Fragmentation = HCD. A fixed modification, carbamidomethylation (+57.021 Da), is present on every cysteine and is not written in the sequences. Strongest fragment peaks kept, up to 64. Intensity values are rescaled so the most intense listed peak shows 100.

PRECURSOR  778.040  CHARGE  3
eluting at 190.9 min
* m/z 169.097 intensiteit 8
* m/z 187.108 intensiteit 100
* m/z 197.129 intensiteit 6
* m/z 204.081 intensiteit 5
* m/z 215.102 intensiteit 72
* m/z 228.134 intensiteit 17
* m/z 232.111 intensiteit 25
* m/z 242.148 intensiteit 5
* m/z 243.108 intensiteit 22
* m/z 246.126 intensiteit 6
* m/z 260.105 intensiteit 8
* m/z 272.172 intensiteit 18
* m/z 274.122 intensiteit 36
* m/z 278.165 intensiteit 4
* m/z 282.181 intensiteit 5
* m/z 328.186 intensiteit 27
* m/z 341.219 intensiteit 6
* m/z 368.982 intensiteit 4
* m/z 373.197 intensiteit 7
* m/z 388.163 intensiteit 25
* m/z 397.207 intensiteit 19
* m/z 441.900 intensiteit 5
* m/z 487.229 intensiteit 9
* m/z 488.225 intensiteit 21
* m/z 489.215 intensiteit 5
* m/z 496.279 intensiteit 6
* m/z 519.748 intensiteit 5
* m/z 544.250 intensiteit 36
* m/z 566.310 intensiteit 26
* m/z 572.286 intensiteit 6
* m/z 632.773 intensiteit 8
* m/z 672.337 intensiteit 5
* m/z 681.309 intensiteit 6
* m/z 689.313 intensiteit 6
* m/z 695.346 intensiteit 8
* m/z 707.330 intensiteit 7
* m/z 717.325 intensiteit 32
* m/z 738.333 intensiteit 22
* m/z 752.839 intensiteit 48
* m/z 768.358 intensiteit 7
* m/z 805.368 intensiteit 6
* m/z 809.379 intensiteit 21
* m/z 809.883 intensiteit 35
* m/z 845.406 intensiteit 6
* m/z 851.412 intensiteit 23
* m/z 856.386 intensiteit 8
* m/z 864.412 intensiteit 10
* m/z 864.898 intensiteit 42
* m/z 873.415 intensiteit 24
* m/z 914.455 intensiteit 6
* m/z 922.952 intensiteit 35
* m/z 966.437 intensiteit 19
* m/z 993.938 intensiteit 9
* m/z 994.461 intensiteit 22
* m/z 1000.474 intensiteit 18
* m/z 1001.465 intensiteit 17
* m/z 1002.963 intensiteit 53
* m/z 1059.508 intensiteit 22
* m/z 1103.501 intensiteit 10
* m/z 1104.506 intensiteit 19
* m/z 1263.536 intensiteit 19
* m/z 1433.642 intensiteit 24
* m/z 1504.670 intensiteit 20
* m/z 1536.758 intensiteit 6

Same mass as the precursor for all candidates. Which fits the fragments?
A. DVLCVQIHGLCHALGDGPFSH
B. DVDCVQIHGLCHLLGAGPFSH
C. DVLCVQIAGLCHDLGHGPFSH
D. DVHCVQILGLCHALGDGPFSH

C fits best. b and y ion matches: 13 for A, 5 for B, 21 for C and 5 for D.

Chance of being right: 99%
Peak labels: {"187.108": "a(2)", "215.102": "b(2)", "1002.963": "y(18)^2+", "752.839": "y(14)^2+", "864.898": "y(16)-NH3^2+", "544.250": "y(5)", "274.122": "int LC", "922.952": "y(17)^2+", "809.883": "y(15)^2+ M+1", "717.325": "y(13)^2+", "328.186": "b(3)", "232.111": "int CV-CO", "388.163": "int CVQ", "873.415": "y(16)^2+", "1433.642": "y(13)", "851.412": "y(8)", "1059.508": "y(19)^2+", "994.461": "y(18)-NH3^2+", "243.108": "y(2)", "738.333": "y(7)", "809.379": "y(15)^2+", "488.225": "b(4)", "1504.670": "y(14)", "1263.536": "y(11)", "966.437": "y(9)", "228.134": "int VQ", "1103.501": "y(10)", "864.412": "y(16)-H2O^2+", "487.229": "y(4)", "260.105": "int CV", "246.126": "int LC-CO", "681.309": "y(6)", "341.219": "int VQI", "242.148": "int QI"}